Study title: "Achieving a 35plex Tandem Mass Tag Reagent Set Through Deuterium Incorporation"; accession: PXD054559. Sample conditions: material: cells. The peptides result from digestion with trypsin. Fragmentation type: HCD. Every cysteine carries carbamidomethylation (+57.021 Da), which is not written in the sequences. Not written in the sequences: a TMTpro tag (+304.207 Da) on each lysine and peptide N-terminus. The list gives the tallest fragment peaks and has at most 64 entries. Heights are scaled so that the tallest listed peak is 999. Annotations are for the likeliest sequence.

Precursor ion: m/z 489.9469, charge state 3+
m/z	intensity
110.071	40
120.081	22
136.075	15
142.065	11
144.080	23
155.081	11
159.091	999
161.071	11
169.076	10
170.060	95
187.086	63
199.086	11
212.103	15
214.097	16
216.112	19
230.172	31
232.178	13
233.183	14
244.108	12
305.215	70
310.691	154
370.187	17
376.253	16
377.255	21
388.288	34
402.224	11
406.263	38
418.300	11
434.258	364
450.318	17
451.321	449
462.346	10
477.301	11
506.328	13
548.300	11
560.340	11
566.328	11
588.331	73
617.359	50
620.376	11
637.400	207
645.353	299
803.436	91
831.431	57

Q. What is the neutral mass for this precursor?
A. 1466.819 Da [(m/z − 1.00728) × 3].

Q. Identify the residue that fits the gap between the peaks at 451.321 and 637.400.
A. The step is 186.079; tryptophan (W) has residue mass 186.079 and matches it.

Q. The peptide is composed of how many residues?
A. Peptide length = 7 residues.

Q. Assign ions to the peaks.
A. [(451.32, "y(1) +K"), (637.40, "y(2) +W"), (434.26, "b(1) +E"), (588.33, "b(3) +PG"), (645.35, "b(4) +G"), (831.43, "b(5) +W"), (620.38, "y(2)-NH3"), (310.69, "y(2)-NH3^2"), (406.26, "a(1)"), (560.34, "a(3)"), (617.36, "a(4)"), (803.44, "a(5)"), (155.08, "int PG"), (212.10, "int PGG"), (216.11, "int GW-CO"), (244.11, "int GW"), (159.09, "imm(W)"), (305.22, "intact tag")]

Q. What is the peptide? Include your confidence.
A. EPGGWWK
Match probability: 98%
Other possibilities: none close

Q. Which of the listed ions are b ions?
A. b1, b3, b4 and b5.